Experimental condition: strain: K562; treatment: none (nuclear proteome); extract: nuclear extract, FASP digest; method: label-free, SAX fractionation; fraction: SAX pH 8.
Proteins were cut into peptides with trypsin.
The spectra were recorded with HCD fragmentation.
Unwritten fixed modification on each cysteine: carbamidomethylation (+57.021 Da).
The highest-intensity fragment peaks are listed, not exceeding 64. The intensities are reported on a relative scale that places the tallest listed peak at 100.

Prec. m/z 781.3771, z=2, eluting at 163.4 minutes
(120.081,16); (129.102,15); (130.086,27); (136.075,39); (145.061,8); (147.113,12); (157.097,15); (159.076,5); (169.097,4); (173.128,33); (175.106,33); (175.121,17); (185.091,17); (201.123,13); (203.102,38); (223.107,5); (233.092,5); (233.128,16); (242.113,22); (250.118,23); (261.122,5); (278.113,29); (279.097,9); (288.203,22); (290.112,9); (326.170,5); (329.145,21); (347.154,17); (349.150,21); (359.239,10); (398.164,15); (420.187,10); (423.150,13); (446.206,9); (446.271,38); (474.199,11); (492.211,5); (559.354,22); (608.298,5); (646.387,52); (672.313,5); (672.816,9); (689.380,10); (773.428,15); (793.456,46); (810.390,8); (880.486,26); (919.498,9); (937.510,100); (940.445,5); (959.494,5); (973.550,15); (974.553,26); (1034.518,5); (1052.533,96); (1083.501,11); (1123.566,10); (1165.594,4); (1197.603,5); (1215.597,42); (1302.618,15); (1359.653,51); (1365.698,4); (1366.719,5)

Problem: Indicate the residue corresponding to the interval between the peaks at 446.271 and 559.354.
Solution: Taking the difference yields 113.083, in agreement with leucine or isoleucine (L/I), residue mass 113.084.

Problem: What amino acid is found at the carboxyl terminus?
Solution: The residue is arginine (R).

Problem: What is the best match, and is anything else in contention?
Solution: {"TTGSYDGSFSLSALR": "99%"}

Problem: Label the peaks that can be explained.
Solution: 120.08 [imm F]; 136.08 [imm Y]; 145.06 [GS internal]; 159.08 [TG internal]; 173.13 [SL-CO internal]; 175.11 [a2]; 175.12 [y1]; 185.09 [b2-H2O]; 201.12 [SL internal]; 203.10 [b2]; 242.11 [b3-H2O]; 279.10 [YD internal]; 288.20 [y2]; 329.15 [b4-H2O]; 347.15 [b4]; 359.24 [y3]; 423.15 [GSYD internal]; 446.27 [y4]; 492.21 [b5-H2O]; 559.35 [y5]; 608.30 [y11²⁺]; 646.39 [y6]; 793.46 [y7]; 880.49 [y8]; 919.50 [y9-H2O]; 937.51 [y9]; 1034.52 [y10-H2O]; 1052.53 [y10]; 1215.60 [y11]; 1302.62 [y12]; 1359.65 [y13]